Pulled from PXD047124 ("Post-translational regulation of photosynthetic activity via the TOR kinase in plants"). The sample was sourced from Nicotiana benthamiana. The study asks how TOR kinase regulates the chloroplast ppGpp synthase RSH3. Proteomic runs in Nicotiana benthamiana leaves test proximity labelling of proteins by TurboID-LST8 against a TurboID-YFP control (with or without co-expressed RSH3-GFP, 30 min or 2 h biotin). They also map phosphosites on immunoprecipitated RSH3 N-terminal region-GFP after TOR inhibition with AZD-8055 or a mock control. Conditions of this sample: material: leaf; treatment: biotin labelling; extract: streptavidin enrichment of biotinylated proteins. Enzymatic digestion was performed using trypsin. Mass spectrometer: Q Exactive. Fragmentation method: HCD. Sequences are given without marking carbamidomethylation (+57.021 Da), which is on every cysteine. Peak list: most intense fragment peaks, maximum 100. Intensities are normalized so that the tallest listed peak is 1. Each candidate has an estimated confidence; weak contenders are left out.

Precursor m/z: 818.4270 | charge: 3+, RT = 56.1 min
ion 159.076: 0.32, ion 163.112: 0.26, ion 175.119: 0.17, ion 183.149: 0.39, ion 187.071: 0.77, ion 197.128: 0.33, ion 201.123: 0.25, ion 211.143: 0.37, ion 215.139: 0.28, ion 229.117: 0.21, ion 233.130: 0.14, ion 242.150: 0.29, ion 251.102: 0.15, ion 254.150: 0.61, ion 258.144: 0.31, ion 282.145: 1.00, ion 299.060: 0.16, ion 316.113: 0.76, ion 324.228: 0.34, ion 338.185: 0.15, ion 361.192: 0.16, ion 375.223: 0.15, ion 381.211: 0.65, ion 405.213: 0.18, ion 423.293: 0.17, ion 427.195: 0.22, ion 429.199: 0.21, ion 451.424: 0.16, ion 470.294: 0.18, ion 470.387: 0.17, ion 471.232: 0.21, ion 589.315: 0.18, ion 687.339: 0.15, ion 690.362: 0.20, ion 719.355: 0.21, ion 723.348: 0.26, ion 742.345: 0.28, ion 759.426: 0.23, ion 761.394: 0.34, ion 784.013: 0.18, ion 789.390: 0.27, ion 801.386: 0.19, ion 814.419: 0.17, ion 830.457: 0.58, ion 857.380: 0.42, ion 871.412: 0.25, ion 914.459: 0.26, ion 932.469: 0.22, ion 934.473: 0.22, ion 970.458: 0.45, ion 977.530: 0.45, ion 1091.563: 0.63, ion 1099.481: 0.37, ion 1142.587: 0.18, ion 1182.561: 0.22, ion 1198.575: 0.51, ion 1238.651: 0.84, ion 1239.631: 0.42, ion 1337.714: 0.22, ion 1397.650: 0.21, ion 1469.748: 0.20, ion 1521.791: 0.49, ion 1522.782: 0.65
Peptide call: GEELFTGVVPILVELDGDVNGH[+15.9949]K
ID confidence: leaning
Labelled peaks: 471.232 y4; 742.345 y7; 857.380 y8; 970.458 y9; 1099.481 y10; 1198.575 y11; 1521.791 y14; 761.394 y14²⁺; 187.071 b2; 316.113 b3; 429.199 b4; 932.469 b9; 1142.587 b11; 914.459 b9-H2O; 159.076 a2; 258.144 int(TGV); 324.228 int(PIL); 405.213 int(FTGV); 423.293 int(VPIL); 1522.782 y14 M+1